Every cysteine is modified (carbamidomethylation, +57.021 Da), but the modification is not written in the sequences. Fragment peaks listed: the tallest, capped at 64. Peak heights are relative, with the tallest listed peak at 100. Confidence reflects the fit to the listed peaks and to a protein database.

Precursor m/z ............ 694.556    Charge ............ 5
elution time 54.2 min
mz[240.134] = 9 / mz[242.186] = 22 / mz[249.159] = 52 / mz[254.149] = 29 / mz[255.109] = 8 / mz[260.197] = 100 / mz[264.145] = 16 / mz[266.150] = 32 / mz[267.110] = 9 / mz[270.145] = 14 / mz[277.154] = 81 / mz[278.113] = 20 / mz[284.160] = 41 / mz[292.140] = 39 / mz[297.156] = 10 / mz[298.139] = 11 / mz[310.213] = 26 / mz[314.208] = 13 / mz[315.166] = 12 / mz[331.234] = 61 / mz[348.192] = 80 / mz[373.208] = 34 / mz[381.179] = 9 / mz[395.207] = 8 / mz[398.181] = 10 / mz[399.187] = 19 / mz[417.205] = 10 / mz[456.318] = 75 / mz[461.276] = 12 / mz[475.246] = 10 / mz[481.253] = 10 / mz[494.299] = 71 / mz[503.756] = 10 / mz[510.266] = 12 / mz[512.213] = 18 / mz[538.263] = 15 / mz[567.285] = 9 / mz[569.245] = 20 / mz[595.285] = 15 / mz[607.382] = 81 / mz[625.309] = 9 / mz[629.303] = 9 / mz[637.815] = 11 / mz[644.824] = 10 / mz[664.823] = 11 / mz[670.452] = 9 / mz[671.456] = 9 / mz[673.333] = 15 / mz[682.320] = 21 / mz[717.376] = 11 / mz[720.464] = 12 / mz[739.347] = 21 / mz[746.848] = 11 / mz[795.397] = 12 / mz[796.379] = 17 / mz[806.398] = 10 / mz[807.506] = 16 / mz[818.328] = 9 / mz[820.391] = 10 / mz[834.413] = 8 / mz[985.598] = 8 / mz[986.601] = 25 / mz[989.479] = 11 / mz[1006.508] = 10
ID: LSAEHGSLHK[Succinyl]NAM[Oxidation]FVPHYNLNANSIIYALK
Assignment confidence: 85%
Mods: succinylation on K10 and oxidation on M13
Molecular formula: C156H238N42O46S
Calculated monoisotopic mass: 3467.7296 Da
Intensity explained: 49%
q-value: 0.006
Measured neutral mass: 3467.744 Da
Order not shown by the fragments: L1-H5, H9-N11, V15-A22, L29-K30
Assignments:
y2 +LK: 260.197
y3 +A: 331.234
y4 +Y: 494.299
y5 +I: 607.382
y6 +I: 720.464
y7 +S: 807.506
y8++ +N: 461.276
b5: 538.263
b6 +G: 595.285
b7 +S: 682.320
b8 +L: 795.397
b11++ +HK[Succinyl]N: 637.815
b12++ +A: 673.333
b13++ +M[Oxidation]: 746.848
b14++ +F: 820.391
y2-H2O: 242.186
y3-NH3: 314.208
b3-H2O: 254.149
b11-NH3++: 629.303
b12-NH3++: 664.823
a5: 510.266
internal-NSI-H2O: 297.156
internal-NSI: 315.166
internal-IYA: 348.192
internal-HGSL: 395.207
internal-PHY: 398.181
internal-FVPH: 481.253
internal-PHYNL: 625.309

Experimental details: The digestion used trypsin. Peptides were fragmented with HCD.